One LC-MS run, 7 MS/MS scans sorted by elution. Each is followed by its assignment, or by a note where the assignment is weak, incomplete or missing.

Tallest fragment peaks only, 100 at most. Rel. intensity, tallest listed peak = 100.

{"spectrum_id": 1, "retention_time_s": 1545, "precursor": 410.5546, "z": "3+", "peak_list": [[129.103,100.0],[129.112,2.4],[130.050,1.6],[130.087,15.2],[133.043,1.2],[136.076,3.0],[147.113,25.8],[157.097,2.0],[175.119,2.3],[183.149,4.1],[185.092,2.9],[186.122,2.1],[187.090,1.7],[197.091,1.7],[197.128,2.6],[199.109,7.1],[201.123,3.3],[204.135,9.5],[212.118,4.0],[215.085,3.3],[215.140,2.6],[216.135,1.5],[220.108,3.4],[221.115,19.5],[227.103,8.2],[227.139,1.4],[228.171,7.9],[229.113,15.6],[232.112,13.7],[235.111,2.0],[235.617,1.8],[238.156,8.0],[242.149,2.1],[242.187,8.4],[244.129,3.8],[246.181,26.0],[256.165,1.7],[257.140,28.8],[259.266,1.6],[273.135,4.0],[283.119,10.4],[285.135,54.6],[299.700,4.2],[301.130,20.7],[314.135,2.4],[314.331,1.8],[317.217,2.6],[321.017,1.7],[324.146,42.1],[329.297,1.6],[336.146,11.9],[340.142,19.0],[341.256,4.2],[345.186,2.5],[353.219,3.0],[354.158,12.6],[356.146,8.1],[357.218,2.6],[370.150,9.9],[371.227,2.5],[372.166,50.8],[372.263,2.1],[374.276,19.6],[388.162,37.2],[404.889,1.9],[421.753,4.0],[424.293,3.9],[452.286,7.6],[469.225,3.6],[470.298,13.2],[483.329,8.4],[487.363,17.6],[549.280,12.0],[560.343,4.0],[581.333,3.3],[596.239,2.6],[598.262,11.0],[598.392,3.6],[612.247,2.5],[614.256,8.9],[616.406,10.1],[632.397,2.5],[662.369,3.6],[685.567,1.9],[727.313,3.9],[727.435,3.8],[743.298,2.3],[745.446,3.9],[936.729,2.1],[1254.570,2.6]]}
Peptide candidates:
#1 H[Oxidation]FSPEELKVK, probability 70%
Explained peaks: {"147.11": "y1", "246.18": "y2", "374.28": "y3", "487.36": "y4", "616.41": "y5", "745.45": "y6", "421.75": "y7 2+", "301.13": "b2", "388.16": "b3", "614.26": "b5", "743.30": "b6", "129.10": "y1-H2O", "130.09": "y1-NH3", "228.17": "y2-H2O", "598.39": "y5-H2O", "299.70": "y5-H2O 2+", "727.44": "y6-H2O", "283.12": "b2-H2O", "370.15": "b3-H2O", "273.14": "a2", "314.14": "int SPE", "341.26": "int LKV", "353.22": "int ELK-H2O", "356.15": "int PEE", "371.23": "int ELK", "470.30": "int ELKV"}

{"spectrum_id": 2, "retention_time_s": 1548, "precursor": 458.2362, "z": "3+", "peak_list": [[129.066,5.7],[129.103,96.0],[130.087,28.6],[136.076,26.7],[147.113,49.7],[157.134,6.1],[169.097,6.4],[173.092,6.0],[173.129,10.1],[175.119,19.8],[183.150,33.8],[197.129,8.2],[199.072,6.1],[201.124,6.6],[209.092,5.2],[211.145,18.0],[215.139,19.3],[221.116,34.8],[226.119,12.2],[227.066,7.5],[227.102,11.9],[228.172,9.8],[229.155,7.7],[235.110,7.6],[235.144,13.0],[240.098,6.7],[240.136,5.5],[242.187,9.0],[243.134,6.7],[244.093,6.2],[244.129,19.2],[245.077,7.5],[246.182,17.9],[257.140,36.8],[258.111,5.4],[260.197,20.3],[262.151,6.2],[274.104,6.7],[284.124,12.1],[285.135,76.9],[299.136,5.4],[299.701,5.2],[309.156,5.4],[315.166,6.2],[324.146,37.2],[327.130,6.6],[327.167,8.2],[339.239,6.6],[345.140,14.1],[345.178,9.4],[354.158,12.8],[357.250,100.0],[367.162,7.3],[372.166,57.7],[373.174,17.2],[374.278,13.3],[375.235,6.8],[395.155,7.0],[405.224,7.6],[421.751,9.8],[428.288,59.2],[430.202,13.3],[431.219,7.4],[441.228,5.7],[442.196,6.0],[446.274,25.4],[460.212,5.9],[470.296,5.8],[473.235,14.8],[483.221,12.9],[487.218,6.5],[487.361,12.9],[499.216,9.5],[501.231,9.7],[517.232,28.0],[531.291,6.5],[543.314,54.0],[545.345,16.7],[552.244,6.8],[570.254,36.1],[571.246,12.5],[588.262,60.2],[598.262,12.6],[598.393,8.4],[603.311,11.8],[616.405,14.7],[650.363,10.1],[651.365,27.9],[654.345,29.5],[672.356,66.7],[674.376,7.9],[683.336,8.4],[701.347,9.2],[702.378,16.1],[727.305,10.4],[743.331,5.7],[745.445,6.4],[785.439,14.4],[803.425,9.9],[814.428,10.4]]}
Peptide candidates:
#1 DKTN[Deamidated]GALEDAPLK, probability 98%
PTMs: deamidation on N4
Calculated monoisotopic mass: 1371.6882 Da
Cleavages seen: 10 of 12
Explained peaks: {"147.11": "y1", "260.20": "y2", "357.25": "y3", "428.29": "y4", "543.31": "y5", "672.36": "y6", "785.44": "y7", "244.13": "b2", "345.18": "b3", "173.09": "b3 2+", "517.23": "b5", "588.26": "b6", "701.35": "b7", "129.10": "y1-H2O", "130.09": "y1-NH3", "242.19": "y2-H2O", "339.24": "y3-H2O", "654.35": "y6-H2O", "226.12": "b2-H2O", "227.10": "b2-NH3", "327.17": "b3-H2O", "442.20": "b4-H2O", "499.22": "b5-H2O", "570.25": "b6-H2O", "683.34": "b7-H2O", "244.09": "int N[Deamidated]GA", "274.10": "int TN[Deamidated]G", "284.12": "int DAP", "345.14": "int TN[Deamidated]GA"}

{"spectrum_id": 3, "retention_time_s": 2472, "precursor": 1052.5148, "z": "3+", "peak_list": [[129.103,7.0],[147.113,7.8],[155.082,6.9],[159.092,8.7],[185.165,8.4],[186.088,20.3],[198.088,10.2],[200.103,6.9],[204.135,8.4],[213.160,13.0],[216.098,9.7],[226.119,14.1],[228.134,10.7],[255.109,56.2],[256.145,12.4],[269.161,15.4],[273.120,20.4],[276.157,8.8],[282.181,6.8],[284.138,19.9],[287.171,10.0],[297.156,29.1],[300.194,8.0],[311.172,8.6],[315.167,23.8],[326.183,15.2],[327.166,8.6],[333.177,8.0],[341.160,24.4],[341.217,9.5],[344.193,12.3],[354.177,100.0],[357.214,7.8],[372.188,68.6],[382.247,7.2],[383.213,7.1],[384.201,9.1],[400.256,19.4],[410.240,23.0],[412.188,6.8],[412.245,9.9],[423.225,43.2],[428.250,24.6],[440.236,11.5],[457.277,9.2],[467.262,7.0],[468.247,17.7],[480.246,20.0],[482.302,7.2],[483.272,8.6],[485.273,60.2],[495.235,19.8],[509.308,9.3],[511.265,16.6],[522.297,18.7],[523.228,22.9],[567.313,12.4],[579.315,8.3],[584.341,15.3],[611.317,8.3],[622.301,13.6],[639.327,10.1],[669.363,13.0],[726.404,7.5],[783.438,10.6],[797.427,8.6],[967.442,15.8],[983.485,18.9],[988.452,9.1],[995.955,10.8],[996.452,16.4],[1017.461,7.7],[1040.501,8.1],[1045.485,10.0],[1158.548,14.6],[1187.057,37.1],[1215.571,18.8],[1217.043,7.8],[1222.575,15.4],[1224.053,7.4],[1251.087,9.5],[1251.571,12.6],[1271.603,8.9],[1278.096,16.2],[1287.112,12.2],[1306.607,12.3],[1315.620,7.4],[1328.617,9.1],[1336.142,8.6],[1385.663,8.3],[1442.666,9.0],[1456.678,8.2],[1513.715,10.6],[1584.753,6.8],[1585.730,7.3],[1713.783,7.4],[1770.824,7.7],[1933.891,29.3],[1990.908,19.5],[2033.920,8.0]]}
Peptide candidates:
#1 [Carbamidomethyl]-AGSVLVQAGPWVGYEQANC[Carbamidomethyl]KGEQFVFEK, probability 70%
Explained peaks: {"147.11": "y1", "276.16": "y2", "423.23": "y3", "522.30": "y4", "669.36": "y5", "797.43": "y6", "983.49": "y8", "1271.60": "y10", "1385.66": "y11", "1456.68": "y12", "1584.75": "y13", "1713.78": "y14", "1933.89": "y16", "967.44": "y16 2+", "1158.55": "y19 2+", "1187.06": "y20 2+", "1222.58": "y21 2+", "1336.14": "y23 2+", "186.09": "b2", "273.12": "b3", "372.19": "b4", "485.27": "b5", "584.34": "b6", "783.44": "b8", "129.10": "y1-H2O", "326.18": "y5-H2O 2+", "1278.10": "y22-NH3 2+", "255.11": "b3-H2O", "354.18": "b4-H2O", "467.26": "b5-H2O", "344.19": "a4", "457.28": "a5", "155.08": "int GP", "185.17": "int VL-CO", "200.10": "int QA", "213.16": "int VL", "226.12": "int AGP", "228.13": "int VQ", "256.15": "int PW-CO", "282.18": "int SVL-H2O", "284.14": "int PW", "297.16": "int KGE-H2O", "300.19": "int SVL", "315.17": "int KGE", "341.16": "int GPW", "341.22": "int LVQ", "357.21": "int GSVL", "159.09": "imm. W"}

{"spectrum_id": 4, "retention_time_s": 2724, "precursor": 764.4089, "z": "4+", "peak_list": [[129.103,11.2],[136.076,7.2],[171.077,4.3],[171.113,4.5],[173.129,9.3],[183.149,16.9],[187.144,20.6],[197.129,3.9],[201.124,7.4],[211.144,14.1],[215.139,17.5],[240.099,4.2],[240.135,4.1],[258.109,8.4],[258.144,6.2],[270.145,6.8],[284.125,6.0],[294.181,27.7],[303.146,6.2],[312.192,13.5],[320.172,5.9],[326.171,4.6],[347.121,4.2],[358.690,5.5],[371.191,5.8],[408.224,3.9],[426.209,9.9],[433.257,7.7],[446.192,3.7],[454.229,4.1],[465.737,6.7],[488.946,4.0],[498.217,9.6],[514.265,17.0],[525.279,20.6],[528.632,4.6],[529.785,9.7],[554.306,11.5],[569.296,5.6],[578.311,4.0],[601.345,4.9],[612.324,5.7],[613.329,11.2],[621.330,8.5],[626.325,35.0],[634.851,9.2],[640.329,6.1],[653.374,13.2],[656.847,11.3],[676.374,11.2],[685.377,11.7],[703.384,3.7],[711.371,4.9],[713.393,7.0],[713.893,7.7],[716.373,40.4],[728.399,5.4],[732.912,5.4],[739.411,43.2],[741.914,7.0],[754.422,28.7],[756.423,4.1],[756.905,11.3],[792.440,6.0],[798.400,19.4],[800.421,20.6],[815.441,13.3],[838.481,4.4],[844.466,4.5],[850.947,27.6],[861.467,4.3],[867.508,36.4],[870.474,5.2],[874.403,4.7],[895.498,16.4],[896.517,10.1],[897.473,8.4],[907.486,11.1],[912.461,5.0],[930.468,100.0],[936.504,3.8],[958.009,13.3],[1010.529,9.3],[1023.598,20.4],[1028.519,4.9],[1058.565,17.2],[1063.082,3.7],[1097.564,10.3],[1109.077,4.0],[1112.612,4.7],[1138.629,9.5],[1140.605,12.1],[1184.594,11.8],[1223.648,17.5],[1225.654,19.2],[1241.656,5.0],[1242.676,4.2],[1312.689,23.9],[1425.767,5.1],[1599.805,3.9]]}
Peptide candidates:
#1 YRIPADVDPLTITSSLSSDGVLTVN[Ammonia-loss]GPRK, probability 70%
Explained peaks: {"554.31": "y5", "653.37": "y6", "754.42": "y7", "867.51": "y8", "1023.60": "y10", "1138.63": "y11", "1225.65": "y12", "613.33": "y12 2+", "1312.69": "y13", "656.85": "y13 2+", "1425.77": "y14", "713.39": "y14 2+", "756.91": "y15 2+", "800.42": "y16 2+", "850.95": "y17 2+", "907.49": "y18 2+", "958.01": "y19 2+", "1063.08": "y21 2+", "320.17": "b2", "433.26": "b3", "601.35": "b5", "716.37": "b6", "358.69": "b6 2+", "815.44": "b7", "408.22": "b7 2+", "930.47": "b8", "465.74": "b8 2+", "514.27": "b9 2+", "1140.61": "b10", "1241.66": "b11", "621.33": "b11 2+", "728.40": "b13 2+", "129.10": "y1-H2O", "303.15": "b2-NH3", "912.46": "b8-H2O", "1223.65": "b11-H2O", "612.32": "b11-H2O 2+", "1112.61": "a10", "173.13": "int SL-CO", "183.15": "int IP-CO", "187.14": "int LT-CO", "197.13": "int LT-H2O", "201.12": "int SL", "211.14": "int IP", "215.14": "int LT", "284.13": "int PAD", "294.18": "int PLT-H2O", "312.19": "int PLT", "326.17": "int DPL", "347.12": "int SSDG", "498.22": "int PADVD", "136.08": "imm. Y", "713.89": "y14 2+ isotope"}

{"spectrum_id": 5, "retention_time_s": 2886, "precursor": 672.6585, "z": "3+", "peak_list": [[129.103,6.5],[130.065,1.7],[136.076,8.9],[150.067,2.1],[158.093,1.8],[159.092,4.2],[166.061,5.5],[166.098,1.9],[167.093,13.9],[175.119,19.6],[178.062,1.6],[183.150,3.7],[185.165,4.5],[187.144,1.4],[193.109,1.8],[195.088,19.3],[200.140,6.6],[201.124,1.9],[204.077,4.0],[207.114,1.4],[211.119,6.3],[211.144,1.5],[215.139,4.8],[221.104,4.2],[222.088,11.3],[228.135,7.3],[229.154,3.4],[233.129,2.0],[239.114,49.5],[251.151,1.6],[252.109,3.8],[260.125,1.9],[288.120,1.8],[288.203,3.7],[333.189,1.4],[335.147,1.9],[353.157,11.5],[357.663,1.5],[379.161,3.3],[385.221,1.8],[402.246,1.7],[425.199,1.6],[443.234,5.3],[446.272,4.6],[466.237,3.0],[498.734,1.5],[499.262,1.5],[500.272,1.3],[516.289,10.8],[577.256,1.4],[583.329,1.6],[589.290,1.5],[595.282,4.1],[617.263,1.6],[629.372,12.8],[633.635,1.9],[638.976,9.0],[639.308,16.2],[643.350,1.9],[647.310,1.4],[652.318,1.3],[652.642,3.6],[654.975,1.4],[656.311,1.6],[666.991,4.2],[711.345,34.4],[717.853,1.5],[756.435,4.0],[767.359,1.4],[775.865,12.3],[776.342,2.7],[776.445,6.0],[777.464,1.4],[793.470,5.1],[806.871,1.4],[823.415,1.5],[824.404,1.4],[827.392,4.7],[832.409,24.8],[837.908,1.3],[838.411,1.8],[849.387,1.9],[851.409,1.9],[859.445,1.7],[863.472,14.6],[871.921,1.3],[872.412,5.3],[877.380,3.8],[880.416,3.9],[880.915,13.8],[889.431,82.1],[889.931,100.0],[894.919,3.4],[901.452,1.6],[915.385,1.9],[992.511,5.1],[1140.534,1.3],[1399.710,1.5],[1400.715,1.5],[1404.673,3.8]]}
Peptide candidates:
#1 THNLEPYFESFINNLR, carrying a sodium ion in place of a proton (+21.982 Da) at an undetermined site, probability 90%
Explained peaks: {"175.12": "y1", "288.20": "y2", "402.25": "y3", "516.29": "y4", "629.37": "y5", "776.45": "y6", "863.47": "y7", "992.51": "y8", "1399.71": "y11", "775.87": "y12 2+", "832.41": "y13 2+", "889.43": "y14 2+", "638.98": "y15 3+", "239.11": "b2", "353.16": "b3", "466.24": "b4", "617.26": "b5", "357.66": "b6 2+", "877.38": "b7", "577.26": "b9 2+", "158.09": "y1-NH3", "385.22": "y3-NH3", "499.26": "y4-NH3", "767.36": "y12-NH3 2+", "823.42": "y13-H2O 2+", "880.42": "y14-H2O 2+", "880.92": "y14-NH3 2+", "221.10": "b2-H2O", "335.15": "b3-H2O", "211.12": "a2", "849.39": "a7", "666.99": "precursor-NH3 3+", "200.14": "int NL-CO", "228.14": "int NL", "252.11": "int HN", "379.16": "int NLE[Cation:Na]", "136.08": "imm. Y", "639.31": "y15 3+ isotope", "889.93": "y14 2+ isotope", "1400.72": "y11 isotope"}

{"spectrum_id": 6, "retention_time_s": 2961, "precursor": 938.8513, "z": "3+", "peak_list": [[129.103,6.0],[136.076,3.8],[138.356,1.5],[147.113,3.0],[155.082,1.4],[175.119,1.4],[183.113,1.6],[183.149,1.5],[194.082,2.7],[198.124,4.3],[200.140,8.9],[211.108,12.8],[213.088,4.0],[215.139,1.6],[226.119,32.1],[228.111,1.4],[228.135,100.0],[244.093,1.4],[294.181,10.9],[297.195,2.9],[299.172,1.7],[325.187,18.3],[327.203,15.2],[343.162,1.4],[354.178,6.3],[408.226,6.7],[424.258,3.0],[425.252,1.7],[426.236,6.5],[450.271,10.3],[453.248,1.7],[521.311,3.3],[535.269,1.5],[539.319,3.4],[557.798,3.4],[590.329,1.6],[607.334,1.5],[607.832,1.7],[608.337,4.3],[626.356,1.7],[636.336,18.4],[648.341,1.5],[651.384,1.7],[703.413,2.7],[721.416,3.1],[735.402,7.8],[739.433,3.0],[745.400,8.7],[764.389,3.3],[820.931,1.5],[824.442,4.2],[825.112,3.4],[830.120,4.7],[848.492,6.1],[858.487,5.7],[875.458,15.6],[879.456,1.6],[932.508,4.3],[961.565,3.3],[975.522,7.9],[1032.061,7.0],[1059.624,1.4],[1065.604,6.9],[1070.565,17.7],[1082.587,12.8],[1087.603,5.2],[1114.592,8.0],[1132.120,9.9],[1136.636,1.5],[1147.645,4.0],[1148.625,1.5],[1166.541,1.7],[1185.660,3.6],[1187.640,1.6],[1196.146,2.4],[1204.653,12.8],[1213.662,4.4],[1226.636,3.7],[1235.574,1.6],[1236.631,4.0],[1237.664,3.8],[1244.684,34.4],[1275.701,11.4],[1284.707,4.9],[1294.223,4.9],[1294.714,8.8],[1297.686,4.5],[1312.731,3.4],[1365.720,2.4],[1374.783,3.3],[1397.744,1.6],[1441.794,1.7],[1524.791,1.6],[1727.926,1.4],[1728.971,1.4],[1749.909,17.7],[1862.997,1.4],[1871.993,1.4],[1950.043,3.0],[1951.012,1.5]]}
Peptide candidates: none found

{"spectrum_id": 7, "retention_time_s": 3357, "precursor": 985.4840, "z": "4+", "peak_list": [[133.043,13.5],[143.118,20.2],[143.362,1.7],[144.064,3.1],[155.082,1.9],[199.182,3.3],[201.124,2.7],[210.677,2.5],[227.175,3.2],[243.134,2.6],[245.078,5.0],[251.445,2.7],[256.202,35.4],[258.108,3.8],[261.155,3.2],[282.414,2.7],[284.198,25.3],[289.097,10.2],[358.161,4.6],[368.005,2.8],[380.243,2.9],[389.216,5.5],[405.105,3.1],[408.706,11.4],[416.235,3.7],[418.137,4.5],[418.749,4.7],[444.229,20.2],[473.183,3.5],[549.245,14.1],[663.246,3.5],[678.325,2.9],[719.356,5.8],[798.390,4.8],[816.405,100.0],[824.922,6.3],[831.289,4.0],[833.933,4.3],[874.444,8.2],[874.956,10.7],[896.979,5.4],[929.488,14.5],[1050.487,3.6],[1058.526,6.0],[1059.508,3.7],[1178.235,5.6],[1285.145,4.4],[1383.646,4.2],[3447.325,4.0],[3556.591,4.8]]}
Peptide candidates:
#1 [Carbamidomethyl]-ILC[Carbamidomethyl]PGGEGFRPNPITVILEDIDEC[Carbamidomethyl]QELPGLC[Carbamidomethyl]QGGK, probability 40%
Explained peaks: {"261.16": "y3", "389.22": "y4", "549.25": "y5", "719.36": "y7", "816.41": "y8", "408.71": "y8 2+", "929.49": "y9", "1058.53": "y10", "284.20": "b2", "444.23": "b3", "678.33": "b12 2+", "833.93": "b15 2+", "824.92": "b15-H2O 2+", "874.44": "b16-H2O 2+", "874.96": "b16-NH3 2+", "143.12": "a1", "256.20": "a2", "416.24": "a3", "155.08": "int PG", "199.18": "int IL-CO", "201.12": "int TV", "227.18": "int IL", "243.13": "int LE", "245.08": "int ED", "258.11": "int QE", "289.10": "int C[Carbamidomethyl]Q", "358.16": "int LED", "405.11": "int DEC[Carbamidomethyl]", "418.14": "int EC[Carbamidomethyl]Q", "133.04": "imm. C(cam)"}

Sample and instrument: The biological source of the sample is Homo sapiens. Sample conditions: material: lens fiber cells; extract: urea-insoluble fraction. Digestion protease: trypsin. The fragmentation method was HCD, and the measurements were made on Q Exactive.